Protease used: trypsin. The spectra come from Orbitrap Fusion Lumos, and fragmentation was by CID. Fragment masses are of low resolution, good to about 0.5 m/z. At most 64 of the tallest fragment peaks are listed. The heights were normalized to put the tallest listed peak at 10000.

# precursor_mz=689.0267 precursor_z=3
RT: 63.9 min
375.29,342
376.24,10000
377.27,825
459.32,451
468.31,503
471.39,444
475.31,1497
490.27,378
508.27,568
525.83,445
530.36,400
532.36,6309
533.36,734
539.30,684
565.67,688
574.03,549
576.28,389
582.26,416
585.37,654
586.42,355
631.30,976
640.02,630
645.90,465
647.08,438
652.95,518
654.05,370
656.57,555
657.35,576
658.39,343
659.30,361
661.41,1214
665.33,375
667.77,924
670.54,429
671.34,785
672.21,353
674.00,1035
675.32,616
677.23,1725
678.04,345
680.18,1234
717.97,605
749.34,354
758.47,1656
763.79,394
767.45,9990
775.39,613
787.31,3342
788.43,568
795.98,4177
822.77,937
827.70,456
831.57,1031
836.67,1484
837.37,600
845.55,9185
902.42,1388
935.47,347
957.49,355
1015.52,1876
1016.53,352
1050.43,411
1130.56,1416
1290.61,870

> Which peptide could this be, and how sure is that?
[+229.1629]-QLNTTDLDC[+57.0215]NEGVK[+229.1629], 99%

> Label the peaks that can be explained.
{"376.24": "y1+", "377.27": "y1+ isotope", "468.31": "y6++", "471.39": "b2+", "475.31": "y2+", "508.27": "b7++", "525.83": "y7++", "532.36": "y3+", "533.36": "y3+ isotope", "582.26": "y8++", "585.37": "b3+", "631.30": "y9-NH3++ or y9-H2O++", "640.02": "y9++", "645.90": "b9++", "661.41": "y4+", "758.47": "b11-H2O++ or y5-NH3+", "767.45": "b11++", "775.39": "y5+", "787.31": "b5+ or b12-H2O++", "795.98": "b12++", "845.55": "b13++", "902.42": "b6+", "935.47": "y6+", "1015.52": "b7+", "1016.53": "b7+ isotope", "1050.43": "y7+", "1130.56": "b8+", "1290.61": "b9+"}

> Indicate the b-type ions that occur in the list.
b2, b3, b6, b7, b8, b9, b11, b12 and b13.

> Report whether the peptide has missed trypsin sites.
None present.

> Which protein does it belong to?
Large ribosomal subunit protein mL37 (MRPL37, Q9BZE1), residues 358 to 371.